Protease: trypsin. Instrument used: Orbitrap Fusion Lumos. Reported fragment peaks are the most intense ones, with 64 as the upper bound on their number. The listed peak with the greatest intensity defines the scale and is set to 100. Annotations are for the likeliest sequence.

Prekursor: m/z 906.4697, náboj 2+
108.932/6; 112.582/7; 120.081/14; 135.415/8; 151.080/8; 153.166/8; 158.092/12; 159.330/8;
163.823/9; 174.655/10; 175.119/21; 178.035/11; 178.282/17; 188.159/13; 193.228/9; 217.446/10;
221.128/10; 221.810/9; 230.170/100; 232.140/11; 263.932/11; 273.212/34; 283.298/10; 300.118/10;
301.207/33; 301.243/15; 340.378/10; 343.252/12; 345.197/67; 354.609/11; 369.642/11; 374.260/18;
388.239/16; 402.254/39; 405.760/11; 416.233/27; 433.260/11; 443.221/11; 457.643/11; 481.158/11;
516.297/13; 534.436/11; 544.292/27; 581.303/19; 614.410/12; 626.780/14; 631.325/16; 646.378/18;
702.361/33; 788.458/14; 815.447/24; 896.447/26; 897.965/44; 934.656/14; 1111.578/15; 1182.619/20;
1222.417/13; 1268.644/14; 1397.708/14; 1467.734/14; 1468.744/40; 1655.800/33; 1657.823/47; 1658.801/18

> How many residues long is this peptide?
Residue count: 15.

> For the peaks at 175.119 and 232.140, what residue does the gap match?
The two peaks differ by 57.021; this matches glycine (G), residue mass 57.021.

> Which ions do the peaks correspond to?
175.119: y1 +R
232.140: y2 +G
581.303: y5 +TTF
896.447: y8 +VSE
1268.644: y12
1467.734: y14 +AQ
345.197: b1 +[TMT6plex]-D
416.233: b2 +A
544.292: b3 +Q
631.325: b4 +S
702.361: b5 +A
815.447: b6 +L
158.092: y1-NH3
388.239: a2
516.297: a3
897.965: precursor-NH3 2+
120.081: Imm-F
230.170: cleaved tag

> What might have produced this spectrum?
[TMT6plex]-DAQSALTVSETTFGR
Match confidence: almost certain, 99%

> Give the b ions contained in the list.
b1, b2, b3, b4, b5 and b6.

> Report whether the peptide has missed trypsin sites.
The peptide contains none.